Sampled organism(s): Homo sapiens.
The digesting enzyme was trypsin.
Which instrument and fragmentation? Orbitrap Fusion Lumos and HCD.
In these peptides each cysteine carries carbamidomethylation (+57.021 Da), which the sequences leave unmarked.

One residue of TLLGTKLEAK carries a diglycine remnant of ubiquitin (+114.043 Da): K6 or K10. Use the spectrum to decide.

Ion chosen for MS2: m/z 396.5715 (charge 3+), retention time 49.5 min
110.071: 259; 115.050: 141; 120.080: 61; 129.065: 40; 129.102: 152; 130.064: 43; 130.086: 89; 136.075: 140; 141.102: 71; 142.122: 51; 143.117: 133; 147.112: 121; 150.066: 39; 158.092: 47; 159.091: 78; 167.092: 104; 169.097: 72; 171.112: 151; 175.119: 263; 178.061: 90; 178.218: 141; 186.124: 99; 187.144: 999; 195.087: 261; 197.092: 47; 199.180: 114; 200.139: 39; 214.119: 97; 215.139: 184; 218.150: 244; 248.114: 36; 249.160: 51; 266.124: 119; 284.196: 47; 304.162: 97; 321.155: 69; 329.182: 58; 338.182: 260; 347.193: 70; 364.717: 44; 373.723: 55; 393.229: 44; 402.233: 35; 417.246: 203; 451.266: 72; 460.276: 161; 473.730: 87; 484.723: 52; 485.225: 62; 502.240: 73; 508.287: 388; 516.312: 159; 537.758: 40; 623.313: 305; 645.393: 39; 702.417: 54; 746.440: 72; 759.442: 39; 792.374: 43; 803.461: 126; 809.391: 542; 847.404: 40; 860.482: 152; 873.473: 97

TLLGTK(+114.04)LEAK, modified at K6. Take y1 at 147.112, y2 at 218.150 and y4 at 460.276: this evidence fits K6 and not K10.

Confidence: confident
Interpreted peaks: {"a2": 187.14, "y2": 218.15, "b2": 215.14, "y4": 460.28, "y1-H2O": 129.10, "y7": 860.48, "y6": 803.46, "y1": 147.11, "y1-NH3": 130.09, "y3": 347.19, "y3-H2O": 329.18, "y5": 702.42, "internal LLG": 284.20, "y6-H2O 2+": 393.23, "b6 2+": 364.72, "y2-H2O": 200.14, "y6 2+": 402.23}